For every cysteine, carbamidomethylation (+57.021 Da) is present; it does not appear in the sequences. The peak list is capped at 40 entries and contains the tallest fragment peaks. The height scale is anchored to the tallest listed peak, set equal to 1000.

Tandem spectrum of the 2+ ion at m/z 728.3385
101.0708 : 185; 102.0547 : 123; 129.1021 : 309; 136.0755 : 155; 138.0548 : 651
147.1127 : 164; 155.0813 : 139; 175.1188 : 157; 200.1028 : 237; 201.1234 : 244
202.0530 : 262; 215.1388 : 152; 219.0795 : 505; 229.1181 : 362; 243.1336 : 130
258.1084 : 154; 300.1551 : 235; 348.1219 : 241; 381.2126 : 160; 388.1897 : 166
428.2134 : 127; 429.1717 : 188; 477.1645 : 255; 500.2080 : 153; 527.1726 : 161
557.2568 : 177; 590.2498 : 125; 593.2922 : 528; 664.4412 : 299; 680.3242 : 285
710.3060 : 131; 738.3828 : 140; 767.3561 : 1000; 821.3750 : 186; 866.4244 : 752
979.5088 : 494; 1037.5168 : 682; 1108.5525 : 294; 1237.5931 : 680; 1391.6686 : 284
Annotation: [(147.1127, "y1 +K"), (381.2126, "y3 +FS"), (593.2922, "y5 +PD"), (680.3242, "y6 +S"), (767.3561, "y7 +S"), (866.4244, "y8 +V"), (979.5088, "y9 +L"), (1108.5525, "y10 +E"), (1237.5931, "y11 +E"), (219.0795, "b2 +AM(ox)"), (348.1219, "b3 +E"), (477.1645, "b4 +E"), (590.2498, "b5 +L"), (129.1021, "y1-18"), (155.0813, "b2-64"), (215.1388, "EL-28 internal"), (243.1336, "EL internal"), (102.0547, "immonium E")]
Possible identities:
1. AM(ox)EELVSSPDFSK | firm, 99%
Share of listed intensity explained: 54%; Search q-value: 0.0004; Neutral mass: 1454.662 Da; Residues whose order the peaks leave open: A1-M2, P9-D10, F11-S12

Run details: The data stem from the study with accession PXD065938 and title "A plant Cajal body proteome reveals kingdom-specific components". The sample was obtained from Nicotiana benthamiana. enzyme=trypsin. Charge deconvolution was applied to those fragments whose charge was readable.